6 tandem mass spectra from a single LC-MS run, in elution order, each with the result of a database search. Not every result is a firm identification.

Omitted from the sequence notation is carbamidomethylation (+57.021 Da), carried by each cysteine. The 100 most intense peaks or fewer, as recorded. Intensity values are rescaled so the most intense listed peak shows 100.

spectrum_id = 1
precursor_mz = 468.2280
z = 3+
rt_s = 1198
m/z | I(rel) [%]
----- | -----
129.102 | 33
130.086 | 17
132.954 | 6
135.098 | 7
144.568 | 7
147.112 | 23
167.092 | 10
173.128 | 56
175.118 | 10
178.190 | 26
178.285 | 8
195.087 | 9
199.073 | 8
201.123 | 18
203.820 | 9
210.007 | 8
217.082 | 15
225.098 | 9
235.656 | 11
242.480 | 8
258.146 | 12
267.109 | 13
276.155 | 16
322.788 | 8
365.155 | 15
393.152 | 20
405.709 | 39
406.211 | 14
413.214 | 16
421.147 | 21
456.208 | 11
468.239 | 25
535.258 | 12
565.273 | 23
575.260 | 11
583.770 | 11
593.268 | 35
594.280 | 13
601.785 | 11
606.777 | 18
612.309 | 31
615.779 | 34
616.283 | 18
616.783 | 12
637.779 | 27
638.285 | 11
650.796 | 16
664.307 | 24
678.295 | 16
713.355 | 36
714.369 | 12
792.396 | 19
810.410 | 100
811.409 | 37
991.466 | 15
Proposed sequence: SLS(-h2o)EGHPTAQHEK
Assignment confidence: 0.65
Could also be: SLSE(-h2o)GHPTAQHEK (prob. 0.20)
Protein: Very long-chain specific acyl-CoA dehydrogenase, mitochondrial (ACADVL, P49748)
Identified fragments under the best match: 129.102 = y1-H2O, 130.086 = y1-NH3, 147.112 = y1, 167.092 = internal GH-CO, 173.128 = a2, 195.087 = internal GH, 199.073 = internal S(-h2o)E, 201.123 = b2, 258.146 = y2-H2O, 267.109 = internal HE, 276.155 = y2, 393.152 = internal S(-h2o)EGH, 405.709 = y7^2+, 406.211 = y7^2+ isotope, 413.214 = y3, 456.208 = b5, 535.258 = internal PTAQH, 565.273 = a6, 575.260 = b6-H2O, 593.268 = b6, 601.785 = y11^2+, 612.309 = y5, 664.307 = internal PTAQHE, 713.355 = y6, 792.396 = y7-H2O, 810.410 = y7, 811.409 = y7 isotope

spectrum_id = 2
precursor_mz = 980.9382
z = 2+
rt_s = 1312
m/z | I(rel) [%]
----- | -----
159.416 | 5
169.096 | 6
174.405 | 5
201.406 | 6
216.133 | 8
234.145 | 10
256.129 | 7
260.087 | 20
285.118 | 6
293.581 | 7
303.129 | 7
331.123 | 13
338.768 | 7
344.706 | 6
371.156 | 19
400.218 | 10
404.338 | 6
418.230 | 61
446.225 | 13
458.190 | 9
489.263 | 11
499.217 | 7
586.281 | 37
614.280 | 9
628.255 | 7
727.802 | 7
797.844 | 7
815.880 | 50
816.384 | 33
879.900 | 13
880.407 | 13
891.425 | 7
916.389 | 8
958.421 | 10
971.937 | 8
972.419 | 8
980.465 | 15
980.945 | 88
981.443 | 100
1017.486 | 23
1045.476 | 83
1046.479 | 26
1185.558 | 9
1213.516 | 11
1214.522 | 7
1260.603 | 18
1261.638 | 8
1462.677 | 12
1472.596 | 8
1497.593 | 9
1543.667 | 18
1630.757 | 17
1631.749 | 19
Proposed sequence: SDGAPASDSKPGS(fo)SEAAPSSK
Assignment confidence: 0.20
Could also be: SDGAPASDSKPGSS(fo)EAAPSSK (prob. 0.20)
Identified fragments under the best match: 169.096 = internal AP, 216.133 = y2-H2O, 234.145 = y2, 256.129 = internal PAS, 260.087 = b3, 303.129 = a4, 331.123 = b4, 371.156 = internal PASD, 400.218 = y4-H2O, 418.230 = y4, 458.190 = internal PASDS, 489.263 = y5, 499.217 = b6, 586.281 = internal PASDSK, 628.255 = b14-NH3^2+, 727.802 = b16-H2O^2+, 815.880 = y17^2+, 816.384 = y17^2+ isotope, 879.900 = y19^2+, 880.407 = y19^2+ isotope, 916.389 = b10, 971.937 = prec-H2O^2+, 972.419 = prec-NH3^2+, 1045.476 = y11, 1046.479 = y11 isotope, 1260.603 = y13, 1462.677 = y15, 1472.596 = b16, 1543.667 = b17, 1630.757 = y17, 1631.749 = y17 isotope

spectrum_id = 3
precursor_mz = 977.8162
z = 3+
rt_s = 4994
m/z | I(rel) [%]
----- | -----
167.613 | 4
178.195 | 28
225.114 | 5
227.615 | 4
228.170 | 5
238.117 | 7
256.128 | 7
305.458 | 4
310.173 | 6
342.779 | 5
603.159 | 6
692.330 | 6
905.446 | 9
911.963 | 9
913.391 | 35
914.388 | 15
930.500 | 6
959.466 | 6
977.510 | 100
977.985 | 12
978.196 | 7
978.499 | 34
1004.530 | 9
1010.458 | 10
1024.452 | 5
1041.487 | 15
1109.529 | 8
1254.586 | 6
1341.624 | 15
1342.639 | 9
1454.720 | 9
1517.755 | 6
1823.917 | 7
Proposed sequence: VKGYEN(deam)GNFVGPTIISNVKPNMTCYK
Assignment confidence: 0.85
Formula: C130H203N33O40S2
Matched intensity: 38%
Bonds covered: 10 of 25
Protein: Methylmalonate-semialdehyde/malonate-semialdehyde dehydrogenase [acylating], mitochondrial (ALDH6A1, Q02252)
Identified fragments: 228.170 = b2, 238.117 = internal GPT-H2O, 256.128 = internal GPT, 310.173 = y2, 692.330 = b6, 911.963 = y16^2+, 913.391 = y7, 914.388 = y7 isotope, 1010.458 = b9, 1024.452 = y8-NH3, 1041.487 = y8, 1109.529 = b10, 1254.586 = y10, 1341.624 = y11, 1454.720 = y12

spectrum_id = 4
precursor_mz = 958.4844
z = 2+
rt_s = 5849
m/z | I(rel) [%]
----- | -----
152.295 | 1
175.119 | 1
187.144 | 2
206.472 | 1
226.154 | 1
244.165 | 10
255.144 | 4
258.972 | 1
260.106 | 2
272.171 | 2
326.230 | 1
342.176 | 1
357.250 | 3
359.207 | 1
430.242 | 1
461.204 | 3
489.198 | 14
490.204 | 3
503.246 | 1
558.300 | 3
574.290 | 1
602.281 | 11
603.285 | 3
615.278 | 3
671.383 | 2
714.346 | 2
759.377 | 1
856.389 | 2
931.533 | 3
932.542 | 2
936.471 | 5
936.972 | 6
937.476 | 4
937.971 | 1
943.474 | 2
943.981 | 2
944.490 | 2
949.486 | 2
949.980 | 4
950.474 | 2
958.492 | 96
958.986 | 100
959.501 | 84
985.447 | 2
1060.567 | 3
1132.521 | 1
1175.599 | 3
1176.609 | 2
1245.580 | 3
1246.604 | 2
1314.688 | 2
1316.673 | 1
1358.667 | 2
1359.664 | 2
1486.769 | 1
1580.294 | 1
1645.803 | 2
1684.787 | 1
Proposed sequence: TLD(-h2o)SWRDEFLIQASPR
Assignment confidence: 0.45
Could also be: TLDSWRD(-h2o)EFLIQASPR (prob. 0.25); TLDS(-h2o)WRDEFLIQASPR (prob. 0.15); T(-h2o)LDSWRDEFLIQASPR (prob. 0.05)
Protein: Ras-related protein Rab-7a (RAB7A, P51149)
Identified fragments under the best match: 175.119 = y1, 187.144 = a2, 255.144 = y2-NH3, 272.171 = y2, 342.176 = y3-NH3, 359.207 = y3, 430.242 = y4, 558.300 = y5, 671.383 = y6, 856.389 = b7, 931.533 = y8, 932.542 = y8 isotope, 949.486 = prec-H2O^2+, 949.980 = prec-NH3^2+, 950.474 = prec-NH3^2+ isotope, 985.447 = b8, 1060.567 = y9, 1132.521 = b9, 1175.599 = y10, 1176.609 = y10 isotope, 1245.580 = b10, 1314.688 = y11-NH3, 1358.667 = b11, 1359.664 = b11 isotope, 1684.787 = y14-NH3

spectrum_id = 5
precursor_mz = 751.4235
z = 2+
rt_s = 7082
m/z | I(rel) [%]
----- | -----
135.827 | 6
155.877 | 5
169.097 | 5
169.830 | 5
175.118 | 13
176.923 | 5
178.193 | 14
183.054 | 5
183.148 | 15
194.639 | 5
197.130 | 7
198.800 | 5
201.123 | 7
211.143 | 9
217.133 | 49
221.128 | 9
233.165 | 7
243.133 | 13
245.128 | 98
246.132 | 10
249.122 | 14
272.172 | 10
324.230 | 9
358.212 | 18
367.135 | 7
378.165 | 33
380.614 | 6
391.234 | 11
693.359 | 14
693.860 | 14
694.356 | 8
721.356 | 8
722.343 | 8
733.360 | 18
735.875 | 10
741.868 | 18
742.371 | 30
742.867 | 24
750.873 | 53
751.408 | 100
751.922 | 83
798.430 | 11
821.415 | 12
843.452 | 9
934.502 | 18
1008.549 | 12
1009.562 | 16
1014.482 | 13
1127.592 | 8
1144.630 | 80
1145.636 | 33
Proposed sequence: PFIPILVSNYNPK
Assignment confidence: 0.99
Formula: C73H112N16O18
Matched intensity: 37%
Bonds covered: 6 of 12
Protein: Small ribosomal subunit protein mS29 (DAP3, P51398)
Identified fragments: 183.148 = internal IP-CO, 211.143 = internal IP, 217.133 = a2, 245.128 = b2, 246.132 = b2 isotope, 324.230 = internal IPI, 358.212 = b3, 722.343 = y6, 821.415 = y7, 934.502 = y8, 1127.592 = b10-NH3, 1144.630 = b10, 1145.636 = b10 isotope

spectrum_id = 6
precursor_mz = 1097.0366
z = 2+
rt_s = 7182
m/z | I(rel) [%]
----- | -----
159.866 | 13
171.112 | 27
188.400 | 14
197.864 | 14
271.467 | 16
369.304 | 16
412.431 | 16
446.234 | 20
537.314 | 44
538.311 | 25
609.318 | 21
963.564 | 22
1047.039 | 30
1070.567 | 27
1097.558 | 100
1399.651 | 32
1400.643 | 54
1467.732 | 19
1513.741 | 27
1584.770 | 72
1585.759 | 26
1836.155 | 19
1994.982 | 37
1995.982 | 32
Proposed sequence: none found

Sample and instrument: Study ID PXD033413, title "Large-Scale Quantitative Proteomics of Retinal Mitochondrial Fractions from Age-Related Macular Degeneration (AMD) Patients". Sample species: Homo sapiens. Conditions of this sample: material: retinal pigment epithelium, organelle-enriched fraction; clinical group: no AMD (Minnesota Grading System stage 1). The peptides come from proteins digested with trypsin. The mass spectrometer used for acquisition was Orbitrap Fusion Lumos.